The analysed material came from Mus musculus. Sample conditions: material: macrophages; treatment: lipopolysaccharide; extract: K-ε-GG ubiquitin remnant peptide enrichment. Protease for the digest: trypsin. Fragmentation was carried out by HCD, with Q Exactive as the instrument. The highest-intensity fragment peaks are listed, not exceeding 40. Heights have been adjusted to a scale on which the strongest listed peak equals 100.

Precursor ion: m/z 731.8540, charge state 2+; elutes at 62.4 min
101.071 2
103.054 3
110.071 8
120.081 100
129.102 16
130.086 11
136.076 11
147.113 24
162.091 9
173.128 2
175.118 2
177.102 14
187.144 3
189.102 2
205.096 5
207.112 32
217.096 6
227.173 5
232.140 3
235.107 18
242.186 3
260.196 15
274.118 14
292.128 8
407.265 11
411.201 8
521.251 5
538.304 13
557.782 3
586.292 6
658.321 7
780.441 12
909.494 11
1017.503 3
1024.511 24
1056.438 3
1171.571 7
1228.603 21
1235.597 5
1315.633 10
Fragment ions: y1 (147.113) | y2 (260.196) | y3 (407.265) | y4 (538.304) | y5 (780.441) | y7 (1024.511) | y8 (1171.571) | y8++ (586.292) | y9 (1228.603) | y10 (1315.633) | y10++ (658.321) | b2 (235.107) | b3 (292.128) | b8 (1056.438) | y1-H2O (129.102) | y1-NH3 (130.086) | y2-H2O (242.186) | b2-H2O (217.096) | b3-H2O (274.118) | a2 (207.112) | int GF-CO (177.102) | int GF (205.096) | int K[+114.0429]MF (521.251) | immonium F (120.081)
Assignment: FSGFDEK[+114.0429]MFLK (confidence 99%)
Mods: a diglycine remnant of ubiquitin on K7
Monoisotopic mass: 1461.6962 Da
Bond coverage: 9 of 10
Organism: Mus musculus